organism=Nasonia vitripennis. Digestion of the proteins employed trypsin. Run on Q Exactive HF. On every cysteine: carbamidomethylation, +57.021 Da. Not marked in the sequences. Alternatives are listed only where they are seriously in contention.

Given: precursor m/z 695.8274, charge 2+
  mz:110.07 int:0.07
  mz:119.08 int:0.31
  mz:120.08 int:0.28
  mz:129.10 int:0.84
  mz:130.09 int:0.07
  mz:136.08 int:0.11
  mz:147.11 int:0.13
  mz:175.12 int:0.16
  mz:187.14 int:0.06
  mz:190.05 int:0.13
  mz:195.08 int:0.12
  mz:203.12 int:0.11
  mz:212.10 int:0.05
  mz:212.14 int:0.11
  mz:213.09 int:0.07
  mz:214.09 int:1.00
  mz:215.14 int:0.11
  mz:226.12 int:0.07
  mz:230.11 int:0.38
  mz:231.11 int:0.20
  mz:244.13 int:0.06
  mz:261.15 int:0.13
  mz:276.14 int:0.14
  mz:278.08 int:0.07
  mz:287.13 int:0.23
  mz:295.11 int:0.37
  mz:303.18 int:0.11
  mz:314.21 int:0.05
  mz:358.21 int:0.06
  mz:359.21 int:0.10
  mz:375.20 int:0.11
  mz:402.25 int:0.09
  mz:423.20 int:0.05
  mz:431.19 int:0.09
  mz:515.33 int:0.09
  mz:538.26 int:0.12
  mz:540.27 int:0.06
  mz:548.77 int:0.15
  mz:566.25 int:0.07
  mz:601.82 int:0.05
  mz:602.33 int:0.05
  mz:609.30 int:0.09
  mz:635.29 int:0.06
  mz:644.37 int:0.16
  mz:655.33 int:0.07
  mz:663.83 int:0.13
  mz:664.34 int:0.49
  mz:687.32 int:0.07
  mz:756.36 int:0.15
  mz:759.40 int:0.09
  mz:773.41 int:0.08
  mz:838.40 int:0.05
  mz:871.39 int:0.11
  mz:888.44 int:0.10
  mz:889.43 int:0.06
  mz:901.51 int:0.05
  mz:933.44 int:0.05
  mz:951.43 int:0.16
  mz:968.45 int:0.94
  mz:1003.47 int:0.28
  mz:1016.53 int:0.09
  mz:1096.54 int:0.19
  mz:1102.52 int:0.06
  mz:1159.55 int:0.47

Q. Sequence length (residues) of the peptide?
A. It has 11 residues.

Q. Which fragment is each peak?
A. y1 +K at 147.11, y2 +N at 261.15, y3 +N at 375.20, y4 +Y at 538.26, y5 +A at 609.30, y6 +F at 756.36, y7 +D at 871.39, y8 +P at 968.45, y9 +K at 1096.54, y9 2+ at 548.77, b2 +FM(+15.99) at 295.11, b3 +K at 423.20, b5 +PD at 635.29, y1-H2O at 129.10, y1-NH3 at 130.09, y2-NH3 at 244.13, y8-NH3 at 951.43, b2-CH4SO at 231.11, b3-CH4SO at 359.21, prec-CH4SO 2+ at 663.83, PDFA internal at 431.19, imm(F) at 120.08, imm(Y) at 136.08

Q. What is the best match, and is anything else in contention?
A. FM(+15.99)KPDFAYNNK [near certain]

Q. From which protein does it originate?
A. Apolipophorins (100120378, A0A7M7G5E8), residues 2434 to 2444.